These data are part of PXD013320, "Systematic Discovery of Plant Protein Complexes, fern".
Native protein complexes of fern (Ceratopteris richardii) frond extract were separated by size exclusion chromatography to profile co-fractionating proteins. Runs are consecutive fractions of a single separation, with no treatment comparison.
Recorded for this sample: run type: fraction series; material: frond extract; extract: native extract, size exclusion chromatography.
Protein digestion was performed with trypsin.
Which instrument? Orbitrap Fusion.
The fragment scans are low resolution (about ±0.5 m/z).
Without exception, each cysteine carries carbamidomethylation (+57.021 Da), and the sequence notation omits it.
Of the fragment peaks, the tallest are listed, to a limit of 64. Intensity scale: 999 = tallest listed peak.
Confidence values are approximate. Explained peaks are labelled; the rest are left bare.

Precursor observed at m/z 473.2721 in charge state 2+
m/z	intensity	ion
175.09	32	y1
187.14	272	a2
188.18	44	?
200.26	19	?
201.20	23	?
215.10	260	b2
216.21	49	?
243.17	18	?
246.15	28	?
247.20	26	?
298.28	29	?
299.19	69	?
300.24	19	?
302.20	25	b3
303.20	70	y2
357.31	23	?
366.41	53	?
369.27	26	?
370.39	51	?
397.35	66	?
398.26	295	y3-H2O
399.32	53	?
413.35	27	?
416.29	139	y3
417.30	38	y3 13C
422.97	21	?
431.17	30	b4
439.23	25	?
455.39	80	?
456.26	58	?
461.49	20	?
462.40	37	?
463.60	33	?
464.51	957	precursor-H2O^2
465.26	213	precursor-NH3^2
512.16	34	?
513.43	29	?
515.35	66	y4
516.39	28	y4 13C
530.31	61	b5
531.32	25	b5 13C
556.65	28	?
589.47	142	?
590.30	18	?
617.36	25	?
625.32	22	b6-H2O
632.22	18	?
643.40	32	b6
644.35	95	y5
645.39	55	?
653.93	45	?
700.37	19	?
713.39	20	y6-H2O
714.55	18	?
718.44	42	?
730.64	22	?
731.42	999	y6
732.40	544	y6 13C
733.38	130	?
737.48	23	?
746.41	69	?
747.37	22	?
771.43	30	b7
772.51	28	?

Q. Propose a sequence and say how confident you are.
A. TLSEVIQR
Match probability: 99%

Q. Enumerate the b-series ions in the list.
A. b2, b3, b4, b5, b6 and b7.